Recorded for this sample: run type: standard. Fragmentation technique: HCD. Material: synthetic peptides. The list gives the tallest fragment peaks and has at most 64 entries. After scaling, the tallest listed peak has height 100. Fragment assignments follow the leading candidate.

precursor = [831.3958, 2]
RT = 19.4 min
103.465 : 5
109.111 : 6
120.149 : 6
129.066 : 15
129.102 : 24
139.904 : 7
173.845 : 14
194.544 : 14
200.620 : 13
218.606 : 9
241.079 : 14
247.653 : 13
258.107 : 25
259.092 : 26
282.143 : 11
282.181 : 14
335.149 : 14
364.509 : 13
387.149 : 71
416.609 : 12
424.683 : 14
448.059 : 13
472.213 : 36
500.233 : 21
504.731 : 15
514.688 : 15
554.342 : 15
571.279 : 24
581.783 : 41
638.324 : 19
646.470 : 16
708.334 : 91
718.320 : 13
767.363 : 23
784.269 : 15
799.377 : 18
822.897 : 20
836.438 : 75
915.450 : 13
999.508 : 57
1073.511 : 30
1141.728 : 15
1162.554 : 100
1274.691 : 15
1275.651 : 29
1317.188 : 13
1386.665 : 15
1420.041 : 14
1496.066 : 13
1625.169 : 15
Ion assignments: y2 335.149 | y3 472.213 | y4 571.279 | y5 708.334 | y6 836.438 | y7 999.508 | y8 1162.554 | y8(2+) 581.783 | y9 1275.651 | y9(2+) 638.324 | y11(2+) 767.363 | b2 129.066 | b3 258.107 | b4 387.149 | b5 500.233 | y10-H2O 1386.665 | b9-H2O 1073.511 | precursor-NH3(2+) 822.897 | internal-EE-H2O 241.079 | internal-EE 259.092
Possible identities:
#1 GAEEIYYKHVHC(cam)R | very strong
PTMs: carbamidomethylation on C12; Molecular formula: C73H108N22O21S; Calculated monoisotopic mass: 1660.7780 Da; Error: -0.6 ppm; Share of listed intensity explained: 65%; Bonds covered: 10 of 12; Stretches of unproven order: G1-A2, C12-R13